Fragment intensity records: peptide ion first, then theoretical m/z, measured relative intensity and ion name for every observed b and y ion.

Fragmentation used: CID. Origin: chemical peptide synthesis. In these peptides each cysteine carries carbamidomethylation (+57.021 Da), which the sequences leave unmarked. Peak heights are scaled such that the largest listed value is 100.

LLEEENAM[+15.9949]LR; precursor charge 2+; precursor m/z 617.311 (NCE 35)
175.119 2 y1
227.175 29 b2
288.203 21 y2
356.218 14 b3
375.184 3 y6++
435.238 36 y3
439.705 2 y7++
485.261 17 b4
504.227 31 y8++
506.276 26 y4
560.769 26 y9++
728.346 7 b6
749.361 44 y6
799.383 7 b7
878.404 68 y7
946.419 9 b8
1007.446 100 y8
1059.503 9 b9
1120.530 2 y9

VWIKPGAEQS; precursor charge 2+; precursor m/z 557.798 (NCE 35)
234.108 2 y2
286.155 74 b2
363.151 2 y3
399.239 29 b3
491.210 5 y5
505.277 37 b9++
508.264 15 y9++
527.334 9 b4
588.262 36 y6
681.408 1 b6
716.357 41 y7
752.445 6 b7
829.441 100 y8
881.488 11 b8

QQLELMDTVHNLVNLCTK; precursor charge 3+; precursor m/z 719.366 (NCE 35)
248.160 1 y2
257.124 2 b2
408.191 4 y3
481.260 4 y8++
521.275 4 y4
549.790 24 y9++
598.292 2 b10++
599.324 6 y10++
635.318 20 y5
649.848 39 y11++
655.314 2 b11++
707.361 60 y12++
734.387 21 y6
772.882 87 y13++
829.424 100 y14++
847.471 7 y7
858.403 2 b7
874.954 1 b15++
893.945 55 y15++
950.487 53 y16++
961.514 17 y8
1005.493 4 b17++
1014.516 2 y17++
1098.572 8 y9

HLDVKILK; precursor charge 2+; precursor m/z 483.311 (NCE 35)
147.113 7 y1
251.150 65 b2
260.197 16 y2
300.726 2 y5++
353.716 13 b6++
366.177 18 b3
373.281 9 y3
410.258 20 b7++
414.781 5 y7++
465.246 44 b4
501.376 4 y4
593.341 13 b5
600.444 25 y5
706.425 18 b6
715.471 100 y6
819.509 47 b7
828.555 40 y7

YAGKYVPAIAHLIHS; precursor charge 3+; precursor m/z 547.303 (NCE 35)
235.108 5 b2
243.109 6 y2
292.129 2 b3
303.672 8 y5++
339.190 7 y6++
341.682 1 b6++
356.193 4 y3
390.208 3 b7++
395.732 7 y7++
420.224 4 b4
425.727 6 b8++
431.251 3 y8++
469.277 25 y4
479.777 15 y9++
482.269 9 b9++
517.787 3 b10++
529.311 100 y10++
583.287 3 b5
586.317 8 b11++
606.336 16 y5
610.843 7 y11++
642.859 23 b12++
674.890 2 y12++
677.373 18 y6
682.356 9 b6
699.401 37 b13++
703.401 19 y13++
738.920 3 y14++
767.930 13 b14++
790.457 4 y7
850.446 21 b8
861.494 3 y8
958.547 6 y9
963.530 4 b9
1034.567 5 b10

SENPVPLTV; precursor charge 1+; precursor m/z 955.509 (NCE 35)
331.125 2 b3
428.178 3 b4
429.271 100 y4
527.246 23 b5
528.339 3 y5
624.299 2 b6
625.392 48 y6
737.383 31 b7
739.435 18 y7
838.430 49 b8

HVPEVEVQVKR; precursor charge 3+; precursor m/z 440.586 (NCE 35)
175.119 2 y1
237.135 20 b2
315.208 11 y5++
402.282 3 y3
429.264 9 y7++
463.230 2 b4
530.341 6 y4
542.311 100 y9++
562.298 2 b5
591.846 4 y10++
629.409 3 y5
691.341 5 b6
758.452 1 y6
857.520 3 y7

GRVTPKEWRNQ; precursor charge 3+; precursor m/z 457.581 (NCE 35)
147.076 7 y1
207.627 2 b4++
209.114 1 y3++
214.130 6 b2
256.153 10 b5++
261.119 2 y2
313.198 3 b3
320.200 8 b6++
366.675 9 y5++
384.722 55 b7++
414.246 70 b4
417.220 17 y3
430.722 7 y6++
477.761 1 b8++
479.249 12 y7++
511.299 3 b5
529.773 8 y8++
555.812 21 b9++
579.307 6 y9++
603.300 89 y4
612.833 100 b10++
639.394 39 b6
732.342 61 y5
768.436 3 b7
860.437 2 y6

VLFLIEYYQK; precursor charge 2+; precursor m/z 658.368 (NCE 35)
213.160 13 b2
275.171 5 y2
360.228 35 b3
438.235 29 y3
473.312 43 b4
478.758 2 y7++
552.292 40 y8++
586.396 50 b5
601.298 51 y4
608.834 5 y9++
715.439 30 b6
730.341 94 y5
843.425 100 y6
878.502 22 b7
956.509 42 y7
1041.566 11 b8
1103.577 68 y8
1169.624 19 b9
1216.661 1 y9